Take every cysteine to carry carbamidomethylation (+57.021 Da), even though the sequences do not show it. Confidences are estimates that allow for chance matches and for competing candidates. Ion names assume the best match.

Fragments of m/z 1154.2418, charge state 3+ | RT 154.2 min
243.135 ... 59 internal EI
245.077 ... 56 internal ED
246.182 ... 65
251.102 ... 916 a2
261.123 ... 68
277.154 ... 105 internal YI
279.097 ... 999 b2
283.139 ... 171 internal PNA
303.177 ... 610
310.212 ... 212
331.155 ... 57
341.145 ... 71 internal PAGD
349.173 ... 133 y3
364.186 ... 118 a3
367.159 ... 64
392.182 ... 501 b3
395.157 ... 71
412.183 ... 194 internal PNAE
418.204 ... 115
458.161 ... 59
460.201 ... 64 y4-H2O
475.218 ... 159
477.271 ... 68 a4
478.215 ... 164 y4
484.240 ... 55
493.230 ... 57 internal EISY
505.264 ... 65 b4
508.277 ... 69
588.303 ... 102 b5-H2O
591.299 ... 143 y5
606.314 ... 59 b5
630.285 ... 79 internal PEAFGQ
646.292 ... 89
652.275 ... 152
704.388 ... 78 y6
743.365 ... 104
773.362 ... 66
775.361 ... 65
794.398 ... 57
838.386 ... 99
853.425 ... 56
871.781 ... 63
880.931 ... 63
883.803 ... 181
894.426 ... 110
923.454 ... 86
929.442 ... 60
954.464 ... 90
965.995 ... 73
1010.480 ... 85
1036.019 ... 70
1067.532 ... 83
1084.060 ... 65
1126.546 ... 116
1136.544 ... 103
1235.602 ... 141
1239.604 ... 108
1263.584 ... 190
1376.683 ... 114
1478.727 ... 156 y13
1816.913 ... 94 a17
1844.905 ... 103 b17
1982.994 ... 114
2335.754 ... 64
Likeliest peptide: DYILTLPAGDRPEAFGQHPNAEISYLIEDSK isolated at M+1
Confidence in the match: 50%
Alternative assignments: DYILTLPAGDRPEAFGQ(deam)HPNAEISYLIEDSK 25%; DYILTLPAGDRPEAFGQHPN(deam)AEISYLIEDSK 10%
Source protein: Dynein-1-beta heavy chain, flagellar inner arm I1 complex (DHC10, Q9MBF8)
Residues: 4183-4213
Species: Chlamydomonas reinhardtii

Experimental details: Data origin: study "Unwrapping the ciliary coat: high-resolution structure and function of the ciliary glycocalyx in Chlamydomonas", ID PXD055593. The biological material was derived from Chlamydomonas reinhardtii. Digestion enzyme: trypsin. The instrument was Q Exactive HF, and the fragmentation method was HCD.